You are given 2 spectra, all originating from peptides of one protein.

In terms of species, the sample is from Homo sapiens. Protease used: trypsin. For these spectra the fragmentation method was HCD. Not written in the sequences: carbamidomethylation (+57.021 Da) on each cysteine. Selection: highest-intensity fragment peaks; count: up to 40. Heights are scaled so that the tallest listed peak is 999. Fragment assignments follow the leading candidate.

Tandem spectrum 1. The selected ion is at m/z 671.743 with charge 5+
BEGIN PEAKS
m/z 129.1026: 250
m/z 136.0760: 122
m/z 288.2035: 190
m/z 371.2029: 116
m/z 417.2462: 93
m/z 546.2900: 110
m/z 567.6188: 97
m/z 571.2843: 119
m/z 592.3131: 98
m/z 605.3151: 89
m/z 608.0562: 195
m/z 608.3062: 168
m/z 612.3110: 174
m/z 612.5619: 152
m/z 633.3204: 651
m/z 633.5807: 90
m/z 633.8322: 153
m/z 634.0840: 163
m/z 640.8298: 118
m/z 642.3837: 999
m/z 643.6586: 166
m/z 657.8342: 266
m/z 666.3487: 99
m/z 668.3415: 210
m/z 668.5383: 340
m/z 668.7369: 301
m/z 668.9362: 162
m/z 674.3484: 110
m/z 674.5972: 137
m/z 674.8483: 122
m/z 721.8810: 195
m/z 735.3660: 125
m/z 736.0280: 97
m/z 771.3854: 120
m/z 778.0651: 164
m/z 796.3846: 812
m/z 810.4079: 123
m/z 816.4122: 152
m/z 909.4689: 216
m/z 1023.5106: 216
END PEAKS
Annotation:
- y2, 288.2035
- y3, 417.2462
- y4, 546.2900
- y5, 633.3204
- y6, 796.3846
- y7, 909.4689
- y8, 1023.5106
- y12^2, 771.3854
- b3, 371.2029
- b5, 571.2843
- b10^2, 592.3131
- b11^2, 657.8342
- b12^2, 721.8810
- b14^3, 567.6188
- b15^3, 605.3151
- b16^3, 643.6586
- b18^3, 735.3660
- b19^3, 778.0651
- prec-NH3^5, 668.3415
- imm. Y, 136.0760
- prec-NH3^5+i, 668.5383
- prec-NH3^5+2i, 668.7369
- prec-NH3^5+3i, 668.9362
Candidate sequences:
1. RVDAENRLQTMKEELDFQKNIYSEELR [99%]

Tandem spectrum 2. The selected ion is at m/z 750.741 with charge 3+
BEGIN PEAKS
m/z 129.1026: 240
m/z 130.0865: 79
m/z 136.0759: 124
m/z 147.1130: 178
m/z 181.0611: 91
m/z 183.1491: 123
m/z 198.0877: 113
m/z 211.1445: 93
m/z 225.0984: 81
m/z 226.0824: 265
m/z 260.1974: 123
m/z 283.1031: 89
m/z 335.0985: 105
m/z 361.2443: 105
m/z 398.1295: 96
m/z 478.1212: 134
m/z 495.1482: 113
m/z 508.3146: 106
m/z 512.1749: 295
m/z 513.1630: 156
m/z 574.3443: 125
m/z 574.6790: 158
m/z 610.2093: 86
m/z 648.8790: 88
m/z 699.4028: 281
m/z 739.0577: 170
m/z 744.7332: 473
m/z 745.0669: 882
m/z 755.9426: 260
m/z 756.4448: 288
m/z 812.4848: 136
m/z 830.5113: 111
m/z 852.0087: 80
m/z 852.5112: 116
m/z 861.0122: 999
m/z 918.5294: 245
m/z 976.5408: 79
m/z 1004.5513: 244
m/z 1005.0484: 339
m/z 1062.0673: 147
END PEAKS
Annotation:
- y1, 147.1130
- y2, 260.1974
- y3, 361.2443
- y4, 508.3146
- y7, 830.5113
- y10^2, 648.8790
- y11^2, 699.4028
- y12^2, 755.9426
- y13^2, 812.4848
- y14^2, 861.0122
- y15^2, 918.5294
- y17^2, 1004.5513
- y1-H2O, 129.1026
- y1-NH3, 130.0865
- y14-H2O^2, 852.0087
- b2-H2O, 225.0984
- b2-NH3, 226.0824
- b3-NH3, 283.1031
- b4-NH3, 398.1295
- b5-H2O, 512.1749
- b5-NH3, 513.1630
- b6-NH3, 610.2093
- prec-H2O^3, 744.7332
- prec-NH3^3, 745.0669
- int PL-CO, 183.1491
- int PL, 211.1445
- imm. Y, 136.0759
- y12^2+i, 756.4448
- y14-H2O^2+i, 852.5112
- y17^2+i, 1005.0484
Candidate sequences:
1. QNGDDPLLTYRFPPKFTLK [99%]

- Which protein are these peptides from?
  Prelamin-A/C (LMNA, P02545).

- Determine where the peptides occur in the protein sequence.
  RVDAENRLQTMKEELDFQKNIYSEELR (190-216), QNGDDPLLTYRFPPKFTLK (472-490).

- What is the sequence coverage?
  7%, that is 46 of 664 residues.